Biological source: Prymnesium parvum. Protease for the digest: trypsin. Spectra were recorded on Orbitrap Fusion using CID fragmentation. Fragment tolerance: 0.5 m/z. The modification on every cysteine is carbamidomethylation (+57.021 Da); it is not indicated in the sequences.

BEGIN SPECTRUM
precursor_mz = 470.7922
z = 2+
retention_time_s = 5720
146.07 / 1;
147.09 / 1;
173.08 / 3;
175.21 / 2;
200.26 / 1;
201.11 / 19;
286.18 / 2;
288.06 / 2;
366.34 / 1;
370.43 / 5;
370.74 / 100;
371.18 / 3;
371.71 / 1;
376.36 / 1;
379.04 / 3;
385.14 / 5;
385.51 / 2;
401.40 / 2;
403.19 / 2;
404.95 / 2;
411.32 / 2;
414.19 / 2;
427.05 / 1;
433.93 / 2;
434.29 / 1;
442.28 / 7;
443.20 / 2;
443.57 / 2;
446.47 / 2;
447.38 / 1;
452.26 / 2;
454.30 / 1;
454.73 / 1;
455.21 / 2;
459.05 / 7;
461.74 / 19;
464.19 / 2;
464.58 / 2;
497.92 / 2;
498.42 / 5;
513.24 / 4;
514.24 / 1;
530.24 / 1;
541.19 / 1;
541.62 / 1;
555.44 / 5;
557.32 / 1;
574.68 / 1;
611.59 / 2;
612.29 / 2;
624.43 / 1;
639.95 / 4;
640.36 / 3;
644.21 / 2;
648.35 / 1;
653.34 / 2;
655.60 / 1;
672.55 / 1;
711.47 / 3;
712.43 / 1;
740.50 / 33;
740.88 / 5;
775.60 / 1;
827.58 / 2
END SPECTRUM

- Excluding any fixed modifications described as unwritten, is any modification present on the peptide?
  Negative.

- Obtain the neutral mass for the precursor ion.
  By the relation M = (m/z − 1.00728) × 2, M is 939.570 Da.

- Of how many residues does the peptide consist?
  8 residues in total.

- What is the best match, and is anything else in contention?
  ISPLELLR
Chance of being right: 0.99

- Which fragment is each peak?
  y6^2 370.74
y6 740.50
b2 201.11
prec-18^2 461.74
y7 827.58
y1 175.21

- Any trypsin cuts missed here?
  None present.

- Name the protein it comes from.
  RXYLT1 C-terminal domain-containing protein (AB1Y20_002317, A0AB34JBC6), residues 344 to 351.

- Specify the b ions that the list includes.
  b2.

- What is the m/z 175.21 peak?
  Peak m/z 175.21 -> y1: the last residue (R), charge 1+.